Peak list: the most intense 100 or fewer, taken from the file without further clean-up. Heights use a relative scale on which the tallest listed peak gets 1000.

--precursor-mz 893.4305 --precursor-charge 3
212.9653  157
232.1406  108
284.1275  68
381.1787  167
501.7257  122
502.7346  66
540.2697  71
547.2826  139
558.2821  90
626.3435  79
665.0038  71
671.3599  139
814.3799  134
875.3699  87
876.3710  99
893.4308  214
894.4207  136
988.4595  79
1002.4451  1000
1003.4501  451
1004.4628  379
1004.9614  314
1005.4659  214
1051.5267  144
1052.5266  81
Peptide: LLDSLEPPGEPGPSSSIPENDTVDGR (prob. 0.60)
Fragment matches:
y2 232.1406
EPPG internal 381.1787
y9(2+) 501.7257
y5 547.2826
b6 671.3599
y16(2+) 814.3799
p(3+) 893.4308
y9 1002.4451
y9 M+1 1003.4501
b10 1051.5267
b10 M+1 1052.5266

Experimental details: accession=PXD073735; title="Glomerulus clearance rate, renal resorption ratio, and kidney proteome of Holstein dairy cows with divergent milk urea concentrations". Sample species: Bos taurus. The study asks why Holstein dairy cows with high milk urea concentrations have lower renal clearance of urea, uric acid and creatinine. It compares renal clearance and the kidney cortex and medulla proteome of 9 high-milk-urea cows with 9 low-milk-urea cows kept on the same diet. Sample conditions: strain: German Holstein; material: kidney cortex and medulla; medium: total mixed ration, 15% crude protein. Peptides were produced with trypsin as the protease. Data were collected on Q Exactive HF.